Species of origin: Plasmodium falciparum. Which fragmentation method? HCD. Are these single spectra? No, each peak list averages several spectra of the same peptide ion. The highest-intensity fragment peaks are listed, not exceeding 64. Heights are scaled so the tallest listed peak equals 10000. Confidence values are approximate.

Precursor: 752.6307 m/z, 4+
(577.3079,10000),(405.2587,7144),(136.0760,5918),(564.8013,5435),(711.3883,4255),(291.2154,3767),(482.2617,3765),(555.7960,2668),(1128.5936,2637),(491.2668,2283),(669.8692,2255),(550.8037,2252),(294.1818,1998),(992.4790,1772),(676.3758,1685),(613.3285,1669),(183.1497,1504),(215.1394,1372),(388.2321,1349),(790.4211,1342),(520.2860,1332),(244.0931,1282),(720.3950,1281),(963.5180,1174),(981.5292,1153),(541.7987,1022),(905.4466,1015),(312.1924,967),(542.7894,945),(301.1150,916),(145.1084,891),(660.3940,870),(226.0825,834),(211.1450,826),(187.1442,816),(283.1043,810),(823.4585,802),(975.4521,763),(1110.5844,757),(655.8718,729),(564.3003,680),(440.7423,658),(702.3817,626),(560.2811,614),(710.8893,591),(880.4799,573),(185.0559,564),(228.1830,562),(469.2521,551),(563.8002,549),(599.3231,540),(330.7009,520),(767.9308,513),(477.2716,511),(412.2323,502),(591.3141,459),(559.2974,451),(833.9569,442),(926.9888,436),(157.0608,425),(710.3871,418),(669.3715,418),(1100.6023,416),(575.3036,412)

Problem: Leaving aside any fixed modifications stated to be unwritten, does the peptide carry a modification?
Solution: Affirmative: an iTRAQ 4-plex tag on the N-terminus, an iTRAQ 4-plex tag on K1 and an iTRAQ 4-plex tag on K23.

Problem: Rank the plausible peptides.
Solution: (+144.10)-K(+144.10)NEYGTFPITINEGYSDNVGDNK(+144.10) [0.99]

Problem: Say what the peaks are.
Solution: 291.2154 y1, 405.2587 y2, 520.2860 y3, 577.3079 y4, 676.3758 y5, 790.4211 y6, 905.4466 y7, 992.4790 y8, 660.3940 b3, 330.7009 b3++, 823.4585 b4, 412.2323 b4++, 880.4799 b5, 440.7423 b5++, 981.5292 b6, 491.2668 b6++, 1128.5936 b7, 564.8013 b7++, 613.3285 b8++, 669.8692 b9++, 720.3950 b10++, 833.9569 b12++, 926.9888 b14++, 388.2321 y2-NH3, 559.2974 y4-H2O, 560.2811 y4-NH3, 975.4521 y8-NH3, 963.5180 b6-H2O, 482.2617 b6-H2O++, 1110.5844 b7-H2O, 555.7960 b7-H2O++, 711.3883 b10-H2O++, 767.9308 b11-H2O++, 1100.6023 a7, 183.1497 int PI-CO, 187.1442 int IT-CO, 211.1450 int PI, 215.1394 int IT, 226.0825 int NE-H2O, 244.0931 int NE, 283.1043 int NEG-H2O, 294.1818 int PIT-H2O, 301.1150 int NEG, 312.1924 int PIT, 136.0760 immonium Y, 145.1084 cleaved tag

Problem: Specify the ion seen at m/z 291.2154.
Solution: m/z: 291.2154 | Ion: y1 | Description: the last residue (K), charge 1+